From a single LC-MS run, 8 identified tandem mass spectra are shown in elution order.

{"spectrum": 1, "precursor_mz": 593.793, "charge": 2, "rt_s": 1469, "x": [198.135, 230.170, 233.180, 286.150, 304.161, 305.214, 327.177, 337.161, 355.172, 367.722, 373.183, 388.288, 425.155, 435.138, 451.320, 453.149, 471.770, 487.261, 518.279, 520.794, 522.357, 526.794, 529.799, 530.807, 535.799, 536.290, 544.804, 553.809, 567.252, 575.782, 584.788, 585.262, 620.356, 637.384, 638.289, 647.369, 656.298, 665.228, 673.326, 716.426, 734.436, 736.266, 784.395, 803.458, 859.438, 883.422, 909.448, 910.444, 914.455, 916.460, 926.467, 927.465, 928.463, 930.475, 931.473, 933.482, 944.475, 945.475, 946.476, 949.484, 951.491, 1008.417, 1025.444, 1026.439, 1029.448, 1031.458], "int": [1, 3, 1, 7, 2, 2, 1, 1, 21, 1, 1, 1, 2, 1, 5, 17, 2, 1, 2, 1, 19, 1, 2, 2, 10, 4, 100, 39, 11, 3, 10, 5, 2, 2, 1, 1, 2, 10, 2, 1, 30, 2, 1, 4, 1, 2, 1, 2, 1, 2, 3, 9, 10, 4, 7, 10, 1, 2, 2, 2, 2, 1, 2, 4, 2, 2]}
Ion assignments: y1 +K[TMTpro] (451.320); y2 +A (522.357); y3 +D (637.384); y4 +P (734.436); y4(2+) (367.722); b2 +[Acetyl]-SR (286.150); b3 +S[Phospho] (453.149); b5 +PD (665.228); b6 +A (736.266); y3-NH3 (620.356); y4-H2O (716.426); y5-H3PO4 (803.458); y5-H2O (883.422); b3-H3PO4 (355.172); b3-H2O (435.138); b5-H3PO4 (567.252); b6-H3PO4 (638.289); a3 (425.155); prec-H3PO4(2+) (544.804); prec-H2O(2+) (584.788); whole tag (305.214)
Interpretation: [Acetyl]-SRS[Phospho]PDAK[TMTpro]
Posterior probability: 98%
Theoretical neutral mass: 1185.5716 Da; Bond coverage: 5 of 6; Residues the ladder does not order: S1-R2

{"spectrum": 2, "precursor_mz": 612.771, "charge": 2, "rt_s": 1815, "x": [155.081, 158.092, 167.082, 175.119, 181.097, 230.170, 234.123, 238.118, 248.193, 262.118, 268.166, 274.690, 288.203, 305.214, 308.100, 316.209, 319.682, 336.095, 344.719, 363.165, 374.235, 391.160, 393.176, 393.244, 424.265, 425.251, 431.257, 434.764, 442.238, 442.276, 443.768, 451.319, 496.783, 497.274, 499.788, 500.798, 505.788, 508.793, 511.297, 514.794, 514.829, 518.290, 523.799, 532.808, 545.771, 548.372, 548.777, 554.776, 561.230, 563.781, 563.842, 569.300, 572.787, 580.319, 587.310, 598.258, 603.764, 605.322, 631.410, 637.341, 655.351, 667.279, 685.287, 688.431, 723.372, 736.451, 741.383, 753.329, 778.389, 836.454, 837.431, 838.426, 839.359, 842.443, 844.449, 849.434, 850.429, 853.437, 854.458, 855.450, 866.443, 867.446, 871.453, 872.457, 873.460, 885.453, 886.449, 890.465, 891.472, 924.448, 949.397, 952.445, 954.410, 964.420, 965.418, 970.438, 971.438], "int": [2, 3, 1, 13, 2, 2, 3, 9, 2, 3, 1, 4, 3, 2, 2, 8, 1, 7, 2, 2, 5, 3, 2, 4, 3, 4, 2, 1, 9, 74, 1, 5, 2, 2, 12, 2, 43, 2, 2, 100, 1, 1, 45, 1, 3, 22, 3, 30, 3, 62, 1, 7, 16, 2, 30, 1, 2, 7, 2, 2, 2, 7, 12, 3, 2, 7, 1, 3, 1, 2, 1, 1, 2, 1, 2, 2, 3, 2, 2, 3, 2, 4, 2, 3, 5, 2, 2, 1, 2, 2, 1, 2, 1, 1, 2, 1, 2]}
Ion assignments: y1 +R (175.119); y2 +L (288.203); y4 +PG (442.276); y7 +GSS[Phospho] (753.329); y1-NH3 (158.092); y4-H2O (424.265); y4-NH3 (425.251); y5-H3PO4 (511.297); y7-H3PO4 (655.351); b2-H3PO4 (431.257); b3-H3PO4 (518.290); b3-H2O (598.258); b4-H3PO4 (685.287); b6-H3PO4 (839.359); b7-H3PO4 (952.445); prec-H3PO4(2+) (563.781); prec-H2O(2+) (603.764); int(PGL) (268.166); whole tag (305.214)
Interpretation: [TMTpro]-S[Phospho]GSS[Phospho]PGLR
Posterior probability: 99%
Theoretical neutral mass: 1223.5273 Da; Bond coverage: 4 of 7; Residues the ladder does not order: G2-S4, P5-G6

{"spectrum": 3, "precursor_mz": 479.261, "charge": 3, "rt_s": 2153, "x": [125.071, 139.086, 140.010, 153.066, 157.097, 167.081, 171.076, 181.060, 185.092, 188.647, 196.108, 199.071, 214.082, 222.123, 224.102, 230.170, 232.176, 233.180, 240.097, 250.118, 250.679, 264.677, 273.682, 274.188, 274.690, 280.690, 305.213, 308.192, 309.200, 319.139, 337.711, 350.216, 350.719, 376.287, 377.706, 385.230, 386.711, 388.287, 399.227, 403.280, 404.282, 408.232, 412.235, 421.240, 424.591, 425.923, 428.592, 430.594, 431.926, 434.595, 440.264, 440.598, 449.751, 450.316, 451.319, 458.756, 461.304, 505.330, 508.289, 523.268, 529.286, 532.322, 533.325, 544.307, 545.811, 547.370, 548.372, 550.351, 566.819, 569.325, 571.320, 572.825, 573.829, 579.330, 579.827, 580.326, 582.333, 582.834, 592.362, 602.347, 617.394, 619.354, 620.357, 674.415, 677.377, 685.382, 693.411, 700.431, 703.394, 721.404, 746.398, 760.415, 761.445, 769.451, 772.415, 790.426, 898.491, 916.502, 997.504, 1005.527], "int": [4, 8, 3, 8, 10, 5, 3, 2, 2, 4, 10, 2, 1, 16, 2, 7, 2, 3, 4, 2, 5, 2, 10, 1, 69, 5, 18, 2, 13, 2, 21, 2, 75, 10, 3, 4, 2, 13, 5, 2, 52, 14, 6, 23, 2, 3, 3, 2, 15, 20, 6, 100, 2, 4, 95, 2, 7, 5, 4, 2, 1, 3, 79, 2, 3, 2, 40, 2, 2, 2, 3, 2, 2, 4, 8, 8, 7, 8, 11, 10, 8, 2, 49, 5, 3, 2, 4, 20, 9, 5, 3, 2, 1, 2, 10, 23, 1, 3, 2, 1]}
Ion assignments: y1 +K[TMTpro] (451.319); y2 +P (548.372); y2(2+) (274.690); b1 +[TMTpro]-V (404.282); b2 +E (533.325); b3 +S (620.357); b4 +T (721.404); y3-H3PO4 (617.394); y3-H3PO4(2+) (309.200); b3-H2O (602.347); b4-H2O (703.394); b5-H3PO4 (790.426); a1 (376.287); a2 (505.330); a3 (592.362); a4 (693.411); whole tag (305.213)
Interpretation: [TMTpro]-VESTS[Phospho]PK[TMTpro]
Posterior probability: 95%
Theoretical neutral mass: 1434.7617 Da; Bond coverage: 6 of 6; Residues the ladder does not order: none

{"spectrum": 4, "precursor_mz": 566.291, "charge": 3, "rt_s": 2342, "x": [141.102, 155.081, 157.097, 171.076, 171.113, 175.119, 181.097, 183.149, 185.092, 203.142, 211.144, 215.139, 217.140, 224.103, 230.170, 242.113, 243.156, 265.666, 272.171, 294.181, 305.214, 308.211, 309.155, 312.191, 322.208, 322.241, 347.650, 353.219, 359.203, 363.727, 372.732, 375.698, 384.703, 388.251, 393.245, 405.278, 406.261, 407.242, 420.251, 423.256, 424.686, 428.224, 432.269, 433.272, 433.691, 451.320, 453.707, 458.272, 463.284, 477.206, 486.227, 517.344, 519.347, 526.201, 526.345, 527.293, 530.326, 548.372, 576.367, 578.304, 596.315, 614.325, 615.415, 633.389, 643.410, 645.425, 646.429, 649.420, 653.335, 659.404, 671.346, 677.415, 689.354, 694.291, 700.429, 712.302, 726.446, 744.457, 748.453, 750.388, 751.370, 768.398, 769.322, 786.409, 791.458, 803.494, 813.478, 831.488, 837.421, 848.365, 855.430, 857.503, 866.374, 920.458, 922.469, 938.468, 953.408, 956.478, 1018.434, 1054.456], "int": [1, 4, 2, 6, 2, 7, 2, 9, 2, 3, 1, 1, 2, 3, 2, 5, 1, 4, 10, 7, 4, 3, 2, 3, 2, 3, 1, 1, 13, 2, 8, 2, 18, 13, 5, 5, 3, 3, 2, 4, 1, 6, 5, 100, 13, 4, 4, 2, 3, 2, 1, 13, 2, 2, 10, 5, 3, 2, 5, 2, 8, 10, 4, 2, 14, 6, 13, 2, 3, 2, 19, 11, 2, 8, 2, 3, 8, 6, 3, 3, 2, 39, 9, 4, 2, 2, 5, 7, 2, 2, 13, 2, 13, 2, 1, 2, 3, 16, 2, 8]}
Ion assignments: y1 +R (175.119); y3 +PS (359.203); y4 +S[Phospho] (526.201); y6 +SV (712.302); y7 +G (769.322); y8 +P (866.374); y8(2+) (433.691); y9 +S (953.408); y9(2+) (477.206); y10 +T (1054.456); b1 +[TMTpro]-Q (433.272); b2 +P (530.326); b3 +L (643.410); b4 +T (744.457); b5 +S (831.488); y4-H3PO4 (428.224); y5-H3PO4 (527.293); y6-H3PO4 (614.325); y6-H2O (694.291); y6-H2O(2+) (347.650); y7-H3PO4 (671.346); y8-H3PO4 (768.398); y8-H2O (848.365); y8-H3PO4(2+) (384.703); y8-H2O(2+) (424.686); y9-H3PO4 (855.430); y10-H3PO4 (956.478); b4-H2O (726.446); b5-H2O (813.478); a1 (405.278); a3 (615.415); a5 (803.494); int(PG) (155.081); int(SP-CO) (157.097); int(PL-CO) (183.149); int(SP) (185.092); int(PL) (211.144); int(LT) (215.139); int(SPG-H2O) (224.103); int(SPG) (242.113); int(PLT-H2O) (294.181); int(PLT) (312.191); whole tag (305.214)
Interpretation: [TMTpro]-QPLTSPGSVS[Phospho]PSR
Posterior probability: 98%
Theoretical neutral mass: 1695.8518 Da; Bond coverage: 10 of 12; Residues the ladder does not order: S8-V9, P11-S12

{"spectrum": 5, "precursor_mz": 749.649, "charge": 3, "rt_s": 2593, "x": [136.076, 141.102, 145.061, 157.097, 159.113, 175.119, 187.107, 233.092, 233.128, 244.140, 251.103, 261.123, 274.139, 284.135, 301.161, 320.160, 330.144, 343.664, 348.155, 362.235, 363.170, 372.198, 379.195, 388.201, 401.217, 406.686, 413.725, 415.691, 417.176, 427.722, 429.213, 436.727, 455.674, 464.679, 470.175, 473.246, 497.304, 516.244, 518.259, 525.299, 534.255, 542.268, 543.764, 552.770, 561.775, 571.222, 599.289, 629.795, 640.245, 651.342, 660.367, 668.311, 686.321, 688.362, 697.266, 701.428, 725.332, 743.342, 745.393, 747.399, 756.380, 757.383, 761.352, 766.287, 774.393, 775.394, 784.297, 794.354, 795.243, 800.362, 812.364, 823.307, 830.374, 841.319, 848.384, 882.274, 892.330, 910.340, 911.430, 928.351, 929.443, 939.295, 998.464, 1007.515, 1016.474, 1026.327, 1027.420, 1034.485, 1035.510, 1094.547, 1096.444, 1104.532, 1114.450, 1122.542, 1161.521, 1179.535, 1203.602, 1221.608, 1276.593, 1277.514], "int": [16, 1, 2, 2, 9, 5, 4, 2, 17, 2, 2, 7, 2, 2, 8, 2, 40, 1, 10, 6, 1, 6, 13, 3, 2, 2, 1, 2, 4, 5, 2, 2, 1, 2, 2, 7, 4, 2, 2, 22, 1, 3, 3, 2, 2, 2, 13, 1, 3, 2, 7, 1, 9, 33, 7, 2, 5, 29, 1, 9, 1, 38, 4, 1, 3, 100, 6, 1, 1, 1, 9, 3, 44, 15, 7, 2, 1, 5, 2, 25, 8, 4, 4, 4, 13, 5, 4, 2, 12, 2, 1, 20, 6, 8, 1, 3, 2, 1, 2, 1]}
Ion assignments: y1 +R (175.119); y4 +AGS[Phospho] (470.175); y5 +T (571.222); y7 +GS[Phospho] (795.243); y8 +S (882.274); y9 +G (939.295); y10 +S (1026.327); b1 +[TMTpro]-G (362.235); b2 +Y (525.299); b3 +Y (688.362); b4 +S (775.394); b6 +PY (1035.510); b7 +S (1122.542); b8 +V (1221.608); y2-H3PO4 (244.140); y3-H3PO4 (301.161); y4-H3PO4 (372.198); y5-H3PO4 (473.246); y6-H3PO4 (640.245); y7-H3PO4 (697.266); y8-H3PO4 (784.297); y9-H3PO4 (841.319); y10-H3PO4 (928.351); y10-H3PO4(2+) (464.679); y11-H3PO4 (1027.420); y12-H3PO4 (1114.450); y13-H3PO4 (1277.514); b4-H2O (757.383); b7-H2O (1104.532); b8-H2O (1203.602); a2 (497.304); a3 (660.367); a4 (747.399); a6 (1007.515); a7 (1094.547); int(SG) (145.061); int(SV-CO) (159.113); int(SV) (187.107); int(YS-H2O) (233.092); int(PY-CO) (233.128); int(YS) (251.103); int(PY) (261.123); int(SVS) (274.139); int(YSP-H2O) (330.144); int(YSP) (348.155); int(PYSVS) (534.255); Imm-Y (136.076)
Interpretation: [TMTpro]-GYYSPYSVSGSGS[Phospho]TAGS[Phospho]R
Posterior probability: 98%
Theoretical neutral mass: 2245.9255 Da; Bond coverage: 13 of 17; Residues the ladder does not order: P5-Y6, G12-S13, A15-S17

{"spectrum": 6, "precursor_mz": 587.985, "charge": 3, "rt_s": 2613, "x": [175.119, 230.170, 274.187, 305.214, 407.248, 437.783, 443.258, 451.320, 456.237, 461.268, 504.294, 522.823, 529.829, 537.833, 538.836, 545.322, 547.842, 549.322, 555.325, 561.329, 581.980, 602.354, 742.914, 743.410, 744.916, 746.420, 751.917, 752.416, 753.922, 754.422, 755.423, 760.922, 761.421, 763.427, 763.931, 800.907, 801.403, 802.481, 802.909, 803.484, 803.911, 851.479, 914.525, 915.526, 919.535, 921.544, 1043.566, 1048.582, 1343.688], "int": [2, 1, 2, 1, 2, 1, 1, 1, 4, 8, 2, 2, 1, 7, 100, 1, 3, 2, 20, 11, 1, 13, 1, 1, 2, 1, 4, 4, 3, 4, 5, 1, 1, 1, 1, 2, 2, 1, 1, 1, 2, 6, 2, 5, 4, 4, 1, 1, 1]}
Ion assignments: y1 +K[TMTpro] (451.320); y4 +SSE (754.422); y5 +P (851.479); y6(2+) +R (504.294); y8(2+) +PV (602.354); b5(2+) (456.237); b2-H3PO4 (461.268); b5-H3PO4(2+) (407.248); prec-H3PO4(3+) (555.325); prec-H2O(3+) (581.980); whole tag (305.214)
Interpretation: [TMTpro]-SS[Phospho]PVRPSSEK[TMTpro]
Posterior probability: 85%
Alternative assignments: [TMTpro]-S[Phospho]SPVRPSSEK[TMTpro], 10%
Too few site-determining ions to place the modification firmly.
Theoretical neutral mass: 1760.9319 Da; Bond coverage: 5 of 9; Residues the ladder does not order: S1-S2, P3-V4, S7-E9

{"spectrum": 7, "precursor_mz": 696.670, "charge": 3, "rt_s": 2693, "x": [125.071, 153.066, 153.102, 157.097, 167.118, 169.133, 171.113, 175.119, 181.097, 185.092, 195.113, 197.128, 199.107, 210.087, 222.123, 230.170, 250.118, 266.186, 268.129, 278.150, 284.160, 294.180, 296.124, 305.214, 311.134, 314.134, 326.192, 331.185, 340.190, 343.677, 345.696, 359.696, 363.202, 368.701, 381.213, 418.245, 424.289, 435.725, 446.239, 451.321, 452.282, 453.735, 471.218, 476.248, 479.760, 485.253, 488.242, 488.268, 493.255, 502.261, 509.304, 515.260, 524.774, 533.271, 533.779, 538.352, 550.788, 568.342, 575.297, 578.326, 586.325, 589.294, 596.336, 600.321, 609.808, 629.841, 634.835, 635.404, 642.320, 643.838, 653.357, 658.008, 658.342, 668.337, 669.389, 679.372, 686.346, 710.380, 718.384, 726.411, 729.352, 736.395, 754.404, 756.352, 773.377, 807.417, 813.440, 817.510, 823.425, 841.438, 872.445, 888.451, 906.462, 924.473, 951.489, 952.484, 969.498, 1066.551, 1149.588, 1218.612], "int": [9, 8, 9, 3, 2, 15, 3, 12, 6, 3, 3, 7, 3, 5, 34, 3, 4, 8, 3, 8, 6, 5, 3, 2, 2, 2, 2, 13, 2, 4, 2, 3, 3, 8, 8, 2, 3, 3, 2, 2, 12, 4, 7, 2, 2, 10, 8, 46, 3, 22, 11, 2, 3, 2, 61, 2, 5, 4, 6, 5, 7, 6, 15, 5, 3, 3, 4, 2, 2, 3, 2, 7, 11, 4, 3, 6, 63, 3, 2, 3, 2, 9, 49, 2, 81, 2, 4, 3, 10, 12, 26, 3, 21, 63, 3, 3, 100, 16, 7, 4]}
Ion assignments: y1 +R (175.119); y4 +PSE (488.242); y5 +T (589.294); y6 +P (686.346); y6(2+) (343.677); y7 +S (773.377); y8 +V (872.445); y9 +P (969.498); y9(2+) (485.253); y10 +P (1066.551); y10(2+) (533.779); b1 +[TMTpro]-F (452.282); b2 +G (509.304); b3 +S (596.336); b5 +TG (754.404); b6 +S (841.438); y4-NH3 (471.218); y6-H2O (668.337); y7-NH3 (756.352); y9-H2O (951.489); y9-H2O(2+) (476.248); y10-H2O(2+) (524.774); y11-H3PO4 (1149.588); y11-H3PO4(2+) (575.297); b3-H2O (578.326); b4-H2O (679.372); b5-H2O (736.395); b6-H2O (823.425); b7-H3PO4 (924.473); a1 (424.289); a3 (568.342); a5 (726.411); a6 (813.440); int(SP-CO) (157.097); int(PP-CO) (167.118); int(PV-CO) (169.133); int(PT-CO) (171.113); int(PT-H2O) (181.097); int(SP) (185.092); int(PP) (195.113); int(PV) (197.128); int(PT) (199.107); int(PVS) (284.160); int(PPV) (294.180); int(PSE-H2O) (296.124); int(PSE) (314.134); int(PPVS) (381.213); whole tag (305.214)
Interpretation: [TMTpro]-FGSTGST[Phospho]PPVSPTPSER
Posterior probability: 98%
Theoretical neutral mass: 2086.9897 Da; Bond coverage: 13 of 16; Residues the ladder does not order: T4-G5, P14-E16

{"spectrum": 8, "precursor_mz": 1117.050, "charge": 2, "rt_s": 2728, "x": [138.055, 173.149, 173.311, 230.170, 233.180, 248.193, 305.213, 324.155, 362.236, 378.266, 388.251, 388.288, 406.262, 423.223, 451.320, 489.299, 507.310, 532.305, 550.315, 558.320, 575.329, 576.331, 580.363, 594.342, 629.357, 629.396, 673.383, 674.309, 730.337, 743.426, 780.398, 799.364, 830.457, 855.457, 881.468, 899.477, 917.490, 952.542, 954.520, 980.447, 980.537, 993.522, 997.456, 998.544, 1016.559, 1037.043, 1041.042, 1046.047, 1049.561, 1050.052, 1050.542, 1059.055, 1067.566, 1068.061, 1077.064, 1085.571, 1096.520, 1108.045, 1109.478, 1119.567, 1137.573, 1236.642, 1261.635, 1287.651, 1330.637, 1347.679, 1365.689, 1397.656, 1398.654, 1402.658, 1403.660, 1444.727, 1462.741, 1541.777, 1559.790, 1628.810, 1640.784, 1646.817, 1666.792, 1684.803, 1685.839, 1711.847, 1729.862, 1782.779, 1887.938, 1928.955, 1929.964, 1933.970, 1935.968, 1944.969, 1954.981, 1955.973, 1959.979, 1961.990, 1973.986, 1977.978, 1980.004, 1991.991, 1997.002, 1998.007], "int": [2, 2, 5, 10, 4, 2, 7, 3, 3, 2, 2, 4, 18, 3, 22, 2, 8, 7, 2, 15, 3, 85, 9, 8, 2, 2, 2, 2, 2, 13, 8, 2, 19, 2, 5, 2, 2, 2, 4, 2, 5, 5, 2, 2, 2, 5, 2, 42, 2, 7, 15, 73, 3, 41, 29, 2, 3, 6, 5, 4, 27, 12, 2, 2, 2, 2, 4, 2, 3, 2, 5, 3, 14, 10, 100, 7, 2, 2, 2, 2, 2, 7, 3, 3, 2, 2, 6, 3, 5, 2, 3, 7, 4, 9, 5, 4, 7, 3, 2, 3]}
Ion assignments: y1 +K[TMTpro] (451.320); y2 +E (580.363); y3 +Y (743.426); y4 +S (830.457); y5 +Y (993.522); y6 +G (1050.542); y7 +S (1137.573); y8 +V (1236.642); y9 +E (1365.689); y10 +P (1462.741); y11 +P (1559.790); y11(2+) (780.398); b1 +[TMTpro]-T (406.262); b2 +T (507.310); b3 +S[Phospho] (674.309); b6 +PPE (997.456); b7 +V (1096.520); b13 (1782.779); y7-H2O (1119.567); y9-H2O (1347.679); y10-H2O (1444.727); y11-H2O (1541.777); y12-H3PO4 (1628.810); y13-H3PO4 (1729.862); b2-H2O (489.299); b3-H3PO4 (576.331); b4-H3PO4 (673.383); b6-H3PO4 (899.477); b7-H3PO4 (998.544); b8-H3PO4 (1085.571); b13-H3PO4 (1684.803); a1 (378.266); prec-H3PO4(2+) (1068.061); prec-H2O(2+) (1108.045); int(PPE) (324.155); int(PPEV) (423.223); whole tag (305.213)
Interpretation: [TMTpro]-TTS[Phospho]PPEVSGYSYEK[TMTpro]
Posterior probability: 99%
Theoretical neutral mass: 2232.0848 Da; Bond coverage: 13 of 13; Residues the ladder does not order: none

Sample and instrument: The sample was obtained from Homo sapiens. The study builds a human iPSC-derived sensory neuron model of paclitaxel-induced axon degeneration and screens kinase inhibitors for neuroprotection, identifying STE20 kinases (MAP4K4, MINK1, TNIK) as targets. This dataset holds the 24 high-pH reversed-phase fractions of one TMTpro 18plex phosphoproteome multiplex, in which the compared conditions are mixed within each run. Conditions of this sample: run type: fraction series; extract: Fe-NTA phosphopeptide enrichment; fraction: 18. The peptides result from digestion with trypsin. Data were collected with HCD fragmentation on Orbitrap Ascend.